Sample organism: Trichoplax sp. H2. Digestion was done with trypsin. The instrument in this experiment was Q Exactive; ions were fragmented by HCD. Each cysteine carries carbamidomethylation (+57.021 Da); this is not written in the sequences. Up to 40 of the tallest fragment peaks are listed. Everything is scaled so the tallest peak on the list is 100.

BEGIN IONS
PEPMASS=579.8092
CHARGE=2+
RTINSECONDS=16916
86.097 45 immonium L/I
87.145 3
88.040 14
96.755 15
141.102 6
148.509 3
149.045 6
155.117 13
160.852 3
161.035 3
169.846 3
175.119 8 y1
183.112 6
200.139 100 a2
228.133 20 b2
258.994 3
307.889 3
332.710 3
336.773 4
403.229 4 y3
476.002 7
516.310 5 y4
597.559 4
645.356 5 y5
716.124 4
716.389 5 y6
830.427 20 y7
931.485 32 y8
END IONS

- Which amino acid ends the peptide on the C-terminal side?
  That is arginine (R).

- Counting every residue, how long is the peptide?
  10 residues in total.

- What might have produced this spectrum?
  1. NITNAEIVER (prob. 99%)

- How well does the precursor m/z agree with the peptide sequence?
  The theoretical m/z is 579.8093, which gives an error of -0.2 ppm.

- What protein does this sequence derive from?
  Peroxisomal bifunctional enzyme (TRIADDRAFT_63801, B3RQJ3, Trichoplax adhaerens), residues 580 to 589.

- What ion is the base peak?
  m/z 200.139 is due to a2, that is, the first 2 residues (NI), charge 1+, minus CO.